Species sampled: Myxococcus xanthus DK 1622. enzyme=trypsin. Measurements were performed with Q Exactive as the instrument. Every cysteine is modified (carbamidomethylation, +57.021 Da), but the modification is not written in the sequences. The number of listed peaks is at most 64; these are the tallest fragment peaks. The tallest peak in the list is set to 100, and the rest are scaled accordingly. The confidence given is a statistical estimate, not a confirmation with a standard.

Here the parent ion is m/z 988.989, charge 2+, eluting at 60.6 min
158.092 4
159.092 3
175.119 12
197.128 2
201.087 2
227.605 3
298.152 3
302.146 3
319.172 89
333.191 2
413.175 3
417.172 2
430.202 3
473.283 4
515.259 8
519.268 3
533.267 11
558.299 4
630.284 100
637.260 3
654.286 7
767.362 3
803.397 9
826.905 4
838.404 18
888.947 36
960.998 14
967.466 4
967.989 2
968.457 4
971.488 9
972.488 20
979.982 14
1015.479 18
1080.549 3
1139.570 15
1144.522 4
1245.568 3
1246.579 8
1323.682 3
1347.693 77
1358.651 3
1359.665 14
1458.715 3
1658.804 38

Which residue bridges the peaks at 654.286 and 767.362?
With a residue mass of 113.084, leucine or isoleucine (L/I) matches the gap of 113.076.

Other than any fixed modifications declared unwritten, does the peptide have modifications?
No modification to report.

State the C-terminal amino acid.
R = arginine.

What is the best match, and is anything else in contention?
{"AETGRDPGLLEAIGYDSGR": "99%"}

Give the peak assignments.
- y1-NH3, 158.092
- y1, 175.119
- b2, 201.087
- y3-NH3, 302.146
- y3, 319.172
- y4-NH3, 417.172
- internal TGRD, 430.202
- b5, 515.259
- b6, 630.284
- y6-NH3, 637.260
- y6, 654.286
- y7, 767.362
- y8, 838.404
- y17 2+, 888.947
- precursor-H2O 2+, 979.982
- b11, 1139.570
- b13, 1323.682
- y13, 1347.693
- b16, 1658.804
Likely interfering peptide: WGGSMVLTEPDAGSDVGAAR [z=2] - y5 473.283, y9 803.397, y11 1015.479, y12 1144.522, y13 1245.568, y14 1358.651